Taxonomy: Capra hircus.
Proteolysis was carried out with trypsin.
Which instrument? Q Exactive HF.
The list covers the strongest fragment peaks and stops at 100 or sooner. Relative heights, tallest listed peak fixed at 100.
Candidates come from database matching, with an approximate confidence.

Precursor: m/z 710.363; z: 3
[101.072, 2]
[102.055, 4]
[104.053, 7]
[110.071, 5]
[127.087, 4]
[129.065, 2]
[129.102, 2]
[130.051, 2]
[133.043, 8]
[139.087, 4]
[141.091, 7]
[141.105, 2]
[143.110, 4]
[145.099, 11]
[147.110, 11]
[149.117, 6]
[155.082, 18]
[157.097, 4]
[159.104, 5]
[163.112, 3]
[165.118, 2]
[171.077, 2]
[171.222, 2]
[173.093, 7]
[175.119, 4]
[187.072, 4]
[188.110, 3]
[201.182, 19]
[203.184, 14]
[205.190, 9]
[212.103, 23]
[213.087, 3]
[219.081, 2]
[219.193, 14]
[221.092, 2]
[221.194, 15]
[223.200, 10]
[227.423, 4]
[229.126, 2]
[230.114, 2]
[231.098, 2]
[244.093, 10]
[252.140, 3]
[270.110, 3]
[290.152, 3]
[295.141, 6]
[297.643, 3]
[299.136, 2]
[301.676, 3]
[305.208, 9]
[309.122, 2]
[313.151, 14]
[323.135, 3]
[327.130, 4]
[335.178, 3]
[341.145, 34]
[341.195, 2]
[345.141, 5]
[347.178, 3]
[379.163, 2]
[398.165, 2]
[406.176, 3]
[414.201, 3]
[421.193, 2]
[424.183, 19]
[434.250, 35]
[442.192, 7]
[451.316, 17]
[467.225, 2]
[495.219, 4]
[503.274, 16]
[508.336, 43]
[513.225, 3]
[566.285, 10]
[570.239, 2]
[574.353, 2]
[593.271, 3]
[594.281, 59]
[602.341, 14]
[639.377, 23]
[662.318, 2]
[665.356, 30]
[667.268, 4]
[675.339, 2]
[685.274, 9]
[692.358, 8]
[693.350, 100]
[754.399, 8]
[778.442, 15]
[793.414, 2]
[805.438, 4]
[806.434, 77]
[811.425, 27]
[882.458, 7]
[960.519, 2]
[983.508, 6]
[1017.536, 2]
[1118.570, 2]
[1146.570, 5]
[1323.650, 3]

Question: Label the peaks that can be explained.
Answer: 451.32 y1+, 508.34 y2+, 639.38 y3+, 754.40 y4+, 811.43 y5+, 882.46 y6+, 983.51 y7+, 1323.65 y11+, 662.32 y11++, 434.25 b1+, 594.28 b2+, 693.35 b3+, 806.43 b4+, 960.52 b6+, 1017.54 b7+, 1146.57 b8+, 793.41 y5-H2O+, 675.34 b3-H2O+, 566.29 a2+, 665.36 a3+, 778.44 a4+, 1118.57 a8+, 101.07 internal AG-CO, 127.09 internal PG-CO, 129.07 internal AG, 155.08 internal PG, 173.09 internal TA, 187.07 internal GE, 212.10 internal PGG, 213.09 internal ET-H2O, 230.11 internal TAG, 231.10 internal ET, 244.09 internal GGE, 341.15 internal PGGE, 345.14 internal GGET, 442.19 internal PGGET, 513.23 internal PGGETA, 102.06 imm. E, 104.05 imm. M, 133.04 imm. C(cam), 305.21 tag ion

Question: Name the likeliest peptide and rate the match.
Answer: (+304.21)-EC(+57.02)VIPGGETAGDMGK(+304.21)
Est. probability: 0.99

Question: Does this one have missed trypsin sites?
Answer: No.

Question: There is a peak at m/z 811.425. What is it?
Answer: Ion: y5+. m/z: 811.425. Corresponds to the last 5 residues (GDMGK), charge 1+.

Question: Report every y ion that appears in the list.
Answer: y1, y2, y3, y4, y5, y6, y7 and y11.